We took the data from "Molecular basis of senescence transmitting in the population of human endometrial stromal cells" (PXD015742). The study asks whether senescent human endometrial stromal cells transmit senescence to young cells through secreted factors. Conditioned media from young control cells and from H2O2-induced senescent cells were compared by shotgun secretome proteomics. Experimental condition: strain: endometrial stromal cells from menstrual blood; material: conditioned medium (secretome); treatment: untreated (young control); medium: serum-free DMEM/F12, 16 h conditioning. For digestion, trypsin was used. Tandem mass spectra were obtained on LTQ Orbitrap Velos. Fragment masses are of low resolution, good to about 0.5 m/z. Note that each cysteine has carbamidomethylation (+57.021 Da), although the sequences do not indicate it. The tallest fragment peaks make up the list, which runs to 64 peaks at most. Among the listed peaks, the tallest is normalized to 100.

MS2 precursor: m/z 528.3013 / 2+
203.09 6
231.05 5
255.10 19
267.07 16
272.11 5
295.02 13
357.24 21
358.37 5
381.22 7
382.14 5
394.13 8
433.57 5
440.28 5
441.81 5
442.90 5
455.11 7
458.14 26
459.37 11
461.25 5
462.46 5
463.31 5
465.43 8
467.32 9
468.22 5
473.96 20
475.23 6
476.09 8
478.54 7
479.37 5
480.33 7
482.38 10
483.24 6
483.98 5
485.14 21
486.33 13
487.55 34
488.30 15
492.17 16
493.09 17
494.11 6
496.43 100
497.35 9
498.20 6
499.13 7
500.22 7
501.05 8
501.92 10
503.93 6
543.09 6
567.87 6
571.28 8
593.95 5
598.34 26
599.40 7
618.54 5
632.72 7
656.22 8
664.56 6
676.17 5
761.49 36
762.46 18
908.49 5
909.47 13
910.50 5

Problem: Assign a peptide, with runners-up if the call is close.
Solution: M[Oxidation]FYIKPIK - confident

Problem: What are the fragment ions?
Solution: 357.24 y3 | 598.34 y5 | 761.49 y6 | 381.22 y6++ | 908.49 y7 | 295.02 b2 | 458.14 b3 | 571.28 b4 | 909.47 b7 | 467.32 y4-H2O | 440.28 b3-H2O | 267.07 a2 | 358.37 y3 M+1 | 599.40 y5 M+1 | 762.46 y6 M+1 | 910.50 b7 M+1

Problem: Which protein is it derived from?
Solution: Leukocyte cell-derived chemotaxin-2 (LECT2, O14960), residues 102 to 109.